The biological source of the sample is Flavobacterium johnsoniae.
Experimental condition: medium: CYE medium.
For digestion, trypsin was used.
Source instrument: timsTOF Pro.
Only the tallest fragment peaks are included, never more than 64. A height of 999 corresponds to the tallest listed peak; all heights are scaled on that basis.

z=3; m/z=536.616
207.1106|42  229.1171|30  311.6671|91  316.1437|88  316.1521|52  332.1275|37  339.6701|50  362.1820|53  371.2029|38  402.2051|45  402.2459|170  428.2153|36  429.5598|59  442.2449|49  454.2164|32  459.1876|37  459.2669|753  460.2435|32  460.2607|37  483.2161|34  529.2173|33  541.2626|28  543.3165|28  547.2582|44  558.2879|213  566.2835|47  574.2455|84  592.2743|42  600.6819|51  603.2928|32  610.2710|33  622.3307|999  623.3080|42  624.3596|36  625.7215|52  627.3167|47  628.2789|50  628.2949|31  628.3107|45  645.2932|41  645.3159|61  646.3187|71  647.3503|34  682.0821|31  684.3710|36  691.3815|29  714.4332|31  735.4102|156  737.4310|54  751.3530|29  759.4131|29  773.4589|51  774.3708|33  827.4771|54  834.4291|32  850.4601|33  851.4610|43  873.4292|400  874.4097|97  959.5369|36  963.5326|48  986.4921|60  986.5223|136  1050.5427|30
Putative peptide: KTDNVSLDIYGLNR - 90%
Calculated mass: 1606.8315 Da | Intensity explained: 63% | From protein: Starch-binding associating with outer membrane (SAMN05444388_103165, A0A1M5KPU8) | Measured neutral mass: 1606.826 Da | Termini: one end was not made by the enzyme
Fragment assignments:
- 622.3307: y5
- 459.2669: y4
- 873.4292: b8
- 558.2879: b5
- 402.2459: y3
- 735.4102: y6
- 986.5223: b9
- 311.6671: y5²⁺
- 645.3159: b6
- 316.1521: internal SLD
- 442.2449: y4-NH3
- 963.5326: y8
- 627.3167: b6-H2O
- 566.2835: b10-H2O²⁺
- 428.2153: b8-H2O²⁺
- 628.2949: b6-NH3
- 1050.5427: y9
- 229.1171: internal LD
- 541.2626: b5-NH3